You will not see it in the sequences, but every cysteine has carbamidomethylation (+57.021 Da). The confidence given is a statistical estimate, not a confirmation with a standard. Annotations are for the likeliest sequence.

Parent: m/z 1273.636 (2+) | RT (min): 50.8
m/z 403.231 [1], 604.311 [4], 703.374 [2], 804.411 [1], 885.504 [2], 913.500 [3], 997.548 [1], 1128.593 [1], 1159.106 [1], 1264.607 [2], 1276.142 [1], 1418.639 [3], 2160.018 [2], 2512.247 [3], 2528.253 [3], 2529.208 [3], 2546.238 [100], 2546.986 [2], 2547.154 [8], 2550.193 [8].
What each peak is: 2546.24 (precursor), 604.31 (y5), 913.50 (b9), 1418.64 (y12), 703.37 (y6), 2160.02 (y19), 1264.61 (precursor-H2O²⁺), 885.50 (a9), 1128.59 (b11), 804.41 (y7), 403.23 (y3)
Assignment: LSSVLEGNLTNPSDWETVSNVER (highly likely)
PTMs: none
Formula: C108H172N30O41
Monoisotopic mass: 2545.2296 Da
Matched intensity: 80%
Backbone bonds with an ion: 7 of 22
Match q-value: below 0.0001

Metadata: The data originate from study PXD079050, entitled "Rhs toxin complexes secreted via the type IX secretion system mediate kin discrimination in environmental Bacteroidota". The sample was sourced from Chryseobacterium nematophagum. The digest was prepared with trypsin. Tandem mass spectra were obtained on timsTOF HT.